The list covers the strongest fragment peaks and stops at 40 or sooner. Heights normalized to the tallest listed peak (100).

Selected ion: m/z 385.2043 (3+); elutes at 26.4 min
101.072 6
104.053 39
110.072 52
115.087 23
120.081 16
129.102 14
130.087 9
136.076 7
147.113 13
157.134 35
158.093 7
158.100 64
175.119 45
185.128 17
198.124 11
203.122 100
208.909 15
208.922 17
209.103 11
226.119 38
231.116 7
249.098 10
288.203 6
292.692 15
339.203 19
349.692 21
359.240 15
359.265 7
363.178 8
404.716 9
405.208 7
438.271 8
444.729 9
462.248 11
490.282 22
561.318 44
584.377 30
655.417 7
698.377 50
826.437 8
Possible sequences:
#1 MVPQHAMALR: 99%
Modifications: none | Monoisotopic mass: 1152.5896 Da | Explained intensity: 66% | Measured neutral mass: 1152.591 Da | Residues whose order the peaks leave open: M1-V2
Fragment assignments: 175.119 (y1+); 288.203 (y2+); 359.240 (y3+); 490.282 (y4+); 561.318 (y5+); 698.377 (y6+); 349.692 (y6++); 826.437 (y7+); 462.248 (y8++); 231.116 (b2+); 158.093 (y1-NH3+); 405.208 (y7-NH3++); 203.122 (a2+); 157.134 (internal AL-CO); 185.128 (internal AL); 198.124 (internal PQ-CO); 209.103 (internal HA); 226.119 (internal PQ); 363.178 (internal PQH); 101.072 (immonium Q); 104.053 (immonium M); 110.072 (immonium H)

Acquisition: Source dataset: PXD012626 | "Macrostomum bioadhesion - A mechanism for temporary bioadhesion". The sample derives from Macrostomum lignano. Conditions of this sample: strain: DV1; material: tail tissue; extract: deglycosylated. Proteins were subjected to digestion with trypsin. These are HCD spectra acquired on Q Exactive.